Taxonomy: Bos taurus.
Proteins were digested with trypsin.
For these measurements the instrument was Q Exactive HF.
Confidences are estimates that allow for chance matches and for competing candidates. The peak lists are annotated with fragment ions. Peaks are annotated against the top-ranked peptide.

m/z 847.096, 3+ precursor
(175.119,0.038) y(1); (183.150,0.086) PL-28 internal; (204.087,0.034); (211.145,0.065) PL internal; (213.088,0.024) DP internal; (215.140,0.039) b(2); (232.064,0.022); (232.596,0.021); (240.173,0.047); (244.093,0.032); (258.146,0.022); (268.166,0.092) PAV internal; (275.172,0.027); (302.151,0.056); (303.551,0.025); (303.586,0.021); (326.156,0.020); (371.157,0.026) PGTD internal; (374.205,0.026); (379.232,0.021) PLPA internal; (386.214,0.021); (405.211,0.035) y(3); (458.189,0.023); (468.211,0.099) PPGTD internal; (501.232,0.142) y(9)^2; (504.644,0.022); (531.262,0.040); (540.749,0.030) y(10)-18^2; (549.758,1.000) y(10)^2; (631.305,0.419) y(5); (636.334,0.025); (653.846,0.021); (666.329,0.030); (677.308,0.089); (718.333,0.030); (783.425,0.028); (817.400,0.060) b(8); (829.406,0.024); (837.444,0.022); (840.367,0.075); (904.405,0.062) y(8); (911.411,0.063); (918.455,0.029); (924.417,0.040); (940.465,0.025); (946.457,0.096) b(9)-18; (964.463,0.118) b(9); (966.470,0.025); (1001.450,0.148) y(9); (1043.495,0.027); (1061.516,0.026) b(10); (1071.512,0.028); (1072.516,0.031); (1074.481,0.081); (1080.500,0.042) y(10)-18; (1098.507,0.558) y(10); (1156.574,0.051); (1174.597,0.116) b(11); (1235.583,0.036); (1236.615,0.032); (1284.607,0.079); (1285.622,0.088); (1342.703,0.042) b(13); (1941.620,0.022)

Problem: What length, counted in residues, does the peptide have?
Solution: The peptide is 24 residues long.

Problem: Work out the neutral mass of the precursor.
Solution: First m/z − 1.00728, then × 3: 2538.266 Da.

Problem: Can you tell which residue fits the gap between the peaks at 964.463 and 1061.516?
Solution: The gap amounts to 97.053; the matching residue is proline (P) at residue mass 97.053.

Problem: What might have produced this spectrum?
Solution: LTLESGTDFPLPAVPPGTDPETER 0.90

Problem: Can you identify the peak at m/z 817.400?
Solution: Identity of m/z 817.400: b(8) - the first 8 residues (LTLESGTD), charge 1+.